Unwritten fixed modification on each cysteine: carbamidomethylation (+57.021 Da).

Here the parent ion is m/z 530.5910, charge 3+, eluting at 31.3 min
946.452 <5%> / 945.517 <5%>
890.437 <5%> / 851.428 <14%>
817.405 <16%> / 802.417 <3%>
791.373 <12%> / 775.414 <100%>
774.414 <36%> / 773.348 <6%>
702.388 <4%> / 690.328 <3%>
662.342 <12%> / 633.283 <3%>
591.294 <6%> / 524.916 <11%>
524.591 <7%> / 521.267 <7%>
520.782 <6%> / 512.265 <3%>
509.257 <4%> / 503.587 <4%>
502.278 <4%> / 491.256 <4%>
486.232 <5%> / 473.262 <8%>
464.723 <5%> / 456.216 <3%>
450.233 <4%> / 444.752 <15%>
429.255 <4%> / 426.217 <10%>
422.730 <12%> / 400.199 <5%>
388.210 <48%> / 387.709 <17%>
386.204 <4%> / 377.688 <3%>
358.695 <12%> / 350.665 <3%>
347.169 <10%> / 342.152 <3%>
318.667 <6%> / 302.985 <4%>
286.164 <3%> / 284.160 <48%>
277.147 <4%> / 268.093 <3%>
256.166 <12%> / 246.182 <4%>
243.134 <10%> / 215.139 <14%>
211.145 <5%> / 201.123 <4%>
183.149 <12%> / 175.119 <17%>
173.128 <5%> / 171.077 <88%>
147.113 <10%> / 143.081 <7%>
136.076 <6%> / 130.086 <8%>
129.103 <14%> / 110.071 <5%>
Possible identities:
#1 KWHTM[+15.9949]VEANCAVK: fairly high, 90%
Elemental formula: C68H108N20O20S2; Calculated monoisotopic mass: 1588.7490 Da; Explained intensity: 17%; Neutral mass: 1588.751 Da; Residues the ladder does not order: K1-T4, N9-A11
Peak assignments: 129.10 y1-H2O, 662.34 y6, 791.37 y7, 524.92 p-NH3³⁺, 147.11 y1, 130.09 y1-NH3, 524.59 p-H2O³⁺, 773.35 y7-H2O, 591.29 y5, 890.44 y8, 400.20 b6²⁺, 110.07 Imm-H, 464.72 b7²⁺, 509.26 p-CH4SO³⁺, 246.18 y2, 277.15 b4²⁺, 342.15 b5-NH3²⁺, 456.22 b7-NH3²⁺, 350.67 b5²⁺

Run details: Species listed for the study: Caenorhabditis briggsae and Pristionchus pacificus. Recorded for this sample: material: whole animals (gravid adults); genotype: wild type; treatment: IgG control (rabbit IgG); time: adult; extract: immunoprecipitation. enzyme=trypsin. The mass spectrometer used was Q Exactive Plus, with HCD as the fragmentation method.